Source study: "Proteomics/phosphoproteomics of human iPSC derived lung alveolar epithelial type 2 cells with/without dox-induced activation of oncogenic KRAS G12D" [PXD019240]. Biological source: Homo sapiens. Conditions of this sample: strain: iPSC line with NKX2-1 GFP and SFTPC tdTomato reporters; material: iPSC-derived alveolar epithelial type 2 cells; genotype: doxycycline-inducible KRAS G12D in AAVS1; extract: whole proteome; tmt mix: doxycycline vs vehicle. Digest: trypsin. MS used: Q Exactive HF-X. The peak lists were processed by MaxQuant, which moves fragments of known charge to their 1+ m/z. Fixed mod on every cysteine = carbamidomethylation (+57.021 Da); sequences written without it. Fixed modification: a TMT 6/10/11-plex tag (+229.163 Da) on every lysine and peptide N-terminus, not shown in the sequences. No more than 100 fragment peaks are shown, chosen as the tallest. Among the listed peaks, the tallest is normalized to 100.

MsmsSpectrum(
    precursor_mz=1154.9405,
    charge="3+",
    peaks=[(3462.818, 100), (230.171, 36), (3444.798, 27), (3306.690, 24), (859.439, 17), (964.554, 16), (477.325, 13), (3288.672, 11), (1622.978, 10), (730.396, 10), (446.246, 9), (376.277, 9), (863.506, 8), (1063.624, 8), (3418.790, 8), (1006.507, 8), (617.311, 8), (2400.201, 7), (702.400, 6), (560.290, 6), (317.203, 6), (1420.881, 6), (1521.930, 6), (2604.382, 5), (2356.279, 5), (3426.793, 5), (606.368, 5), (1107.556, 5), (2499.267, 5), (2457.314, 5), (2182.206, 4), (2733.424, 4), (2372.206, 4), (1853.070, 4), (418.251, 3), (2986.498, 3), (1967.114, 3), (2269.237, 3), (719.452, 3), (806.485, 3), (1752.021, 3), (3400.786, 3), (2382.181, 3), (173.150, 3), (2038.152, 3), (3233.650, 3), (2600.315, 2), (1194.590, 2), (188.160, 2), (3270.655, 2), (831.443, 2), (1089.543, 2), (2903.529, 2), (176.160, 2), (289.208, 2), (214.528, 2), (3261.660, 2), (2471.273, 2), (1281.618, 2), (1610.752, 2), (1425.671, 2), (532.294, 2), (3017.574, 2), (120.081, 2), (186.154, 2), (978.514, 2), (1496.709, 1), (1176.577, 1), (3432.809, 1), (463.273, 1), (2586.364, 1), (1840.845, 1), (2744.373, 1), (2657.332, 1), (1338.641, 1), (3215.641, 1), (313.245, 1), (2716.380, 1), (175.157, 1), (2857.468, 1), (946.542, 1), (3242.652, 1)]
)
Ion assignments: 376.277 is y1 +K; 477.325 is y2 +T; 606.368 is y3 +E; 719.452 is y4 +L; 806.485 is y5 +S; 863.506 is y6 +G; 964.554 is y7 +T; 1063.624 is y8 +V; 1420.881 is y9 +K; 1521.930 is y10 +T; 1622.978 is y11 +T; 1752.021 is y12 +E; 1853.070 is y13 +T; 1967.114 is y14 +N; 2038.152 is y15 +A; 2182.206 is y17 +GS; 2269.237 is y18 +S; 2356.279 is y19 +S; 2457.314 is y20 +T; 2604.382 is y21 +F; 2733.424 is y22 +E; 2903.529 is y24 +GL; 3017.574 is y25 +N; 317.203 is b1 +S; 446.246 is b2 +E; 560.290 is b3 +N; 617.311 is b4 +G; 730.396 is b5 +L; 859.439 is b6 +E; 1006.507 is b7 +F; 1107.556 is b8 +T; 1194.590 is b9 +S; 1281.618 is b10 +S; 1338.641 is b11 +G; 1425.671 is b12 +S; 1496.709 is b13 +A; 1610.752 is b14 +N; 1840.845 is b16 +TE; 2400.201 is b19 +TTK; 2499.267 is b20 +V; 2600.315 is b21 +T; 2657.332 is b22 +G; 2744.373 is b23 +S; 2857.468 is b24 +L; 2986.498 is b25 +E; 946.542 is y7-H2O; 2586.364 is y21-H2O; 2716.380 is y22-NH3; 1089.543 is b8-H2O; 1176.577 is b9-H2O; 2382.181 is b19-H2O; 289.208 is a1; 418.251 is a2; 532.294 is a3; 702.400 is a5; 831.443 is a6; 978.514 is a7; 2372.206 is a19; 2471.273 is a20; 3462.818 is precursor; 120.081 is imm(F); 230.171 is cleaved tag
Possible identities: {"SENGLEFTSSGSANTETTKVTGSLETK": 0.99}
Modifications: only the fixed ones | Formula: C138[13C]12H247N34[15N]3O55 | Monoisotopic mass: 3461.7982 Da | Precursor mass error: +0.4 ppm | Intensity explained: 79% | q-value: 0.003 | Species: Homo sapiens | Neutral mass: 3461.800 Da | Order not fixed by the main ion series: none